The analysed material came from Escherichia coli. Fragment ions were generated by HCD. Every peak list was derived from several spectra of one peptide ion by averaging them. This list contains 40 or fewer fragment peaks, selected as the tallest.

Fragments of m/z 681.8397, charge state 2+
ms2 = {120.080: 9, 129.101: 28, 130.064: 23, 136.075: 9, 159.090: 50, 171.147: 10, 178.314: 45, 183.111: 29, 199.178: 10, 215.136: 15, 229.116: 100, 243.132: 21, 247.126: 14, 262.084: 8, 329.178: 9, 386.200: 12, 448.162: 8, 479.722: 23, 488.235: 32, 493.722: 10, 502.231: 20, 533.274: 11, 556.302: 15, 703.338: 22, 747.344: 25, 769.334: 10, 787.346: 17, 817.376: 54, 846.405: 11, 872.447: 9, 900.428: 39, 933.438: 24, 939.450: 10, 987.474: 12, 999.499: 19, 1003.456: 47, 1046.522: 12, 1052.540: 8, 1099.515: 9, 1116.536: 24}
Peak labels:
* 247.126 = y2
* 386.200 = b4
* 556.302 = b6
* 703.338 = b7
* 817.376 = b8
* 1003.456 = b9
* 502.231 = b9²⁺
* 1116.536 = b10
* 229.116 = y2-H2O
* 183.111 = b2-NH3
* 939.450 = b9-CH4SO
* 493.722 = b9-NH3²⁺
* 1052.540 = b10-CH4SO
* 1099.515 = b10-NH3
* 215.136 = internal LE-CO
* 243.132 = internal LE
* 262.084 = internal M(ox)N
* 448.162 = internal M(ox)NW
* 159.090 = imm(W)
Top hit: KAADGIM(ox)NWLEV
ID confidence: 0.99
Other contenders: n/a
Explained intensity: 55%
Taxon: Escherichia coli
Order not shown by the fragments: K1-D4, G5-I6, E11-V12